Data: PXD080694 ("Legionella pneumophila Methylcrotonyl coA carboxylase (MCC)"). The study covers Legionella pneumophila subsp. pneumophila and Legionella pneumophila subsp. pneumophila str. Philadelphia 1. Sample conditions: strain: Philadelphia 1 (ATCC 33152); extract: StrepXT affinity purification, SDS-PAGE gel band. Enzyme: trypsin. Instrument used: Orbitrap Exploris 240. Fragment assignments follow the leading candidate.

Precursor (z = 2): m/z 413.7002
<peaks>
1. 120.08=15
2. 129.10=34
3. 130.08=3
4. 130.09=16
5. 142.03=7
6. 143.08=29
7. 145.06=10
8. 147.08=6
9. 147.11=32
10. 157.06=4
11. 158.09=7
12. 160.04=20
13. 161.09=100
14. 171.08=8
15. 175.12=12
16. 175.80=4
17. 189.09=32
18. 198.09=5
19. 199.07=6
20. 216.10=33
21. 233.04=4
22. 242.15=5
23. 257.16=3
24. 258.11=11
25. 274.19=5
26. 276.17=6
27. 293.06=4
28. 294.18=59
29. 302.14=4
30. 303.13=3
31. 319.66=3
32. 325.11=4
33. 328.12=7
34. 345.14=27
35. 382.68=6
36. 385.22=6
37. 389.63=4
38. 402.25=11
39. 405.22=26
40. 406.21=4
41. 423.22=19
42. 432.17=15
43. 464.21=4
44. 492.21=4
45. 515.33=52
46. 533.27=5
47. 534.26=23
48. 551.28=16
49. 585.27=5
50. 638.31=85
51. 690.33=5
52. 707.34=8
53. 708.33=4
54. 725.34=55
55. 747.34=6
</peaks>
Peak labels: F immonium 120.08 | y1-18 129.10 | y1-17 130.09 | y1 147.11 | a2 161.09 | b2-18 171.08 | b2 189.09 | int(SQ-18) 198.09 | int(SQ) 216.10 | b3-18 258.11 | y2-18 276.17 | y2 294.18 | int(SSQ) 303.13 | y5(2+) 319.66 | int(SQE) 345.14 | y3-18 405.22 | y3 423.22 | int(SSQE) 432.17 | int(SQEF) 492.21 | y4-18 533.27 | y4-17 534.26 | y4 551.28 | y5 638.31 | y6-18 707.34 | y6-17 708.33 | y6 725.34
Plausible peptides: {"TSSQEFK": "99%"}
Mods: none | Chemical formula: C35H55N9O14 | Monoisotopic mass: 825.3868 Da | Precursor error: -1.2 ppm | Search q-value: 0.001 | From protein: Propionyl CoA carboxylase beta subunit (lpg1827, Q5ZUH1) | Protein's organism: Legionella pneumophila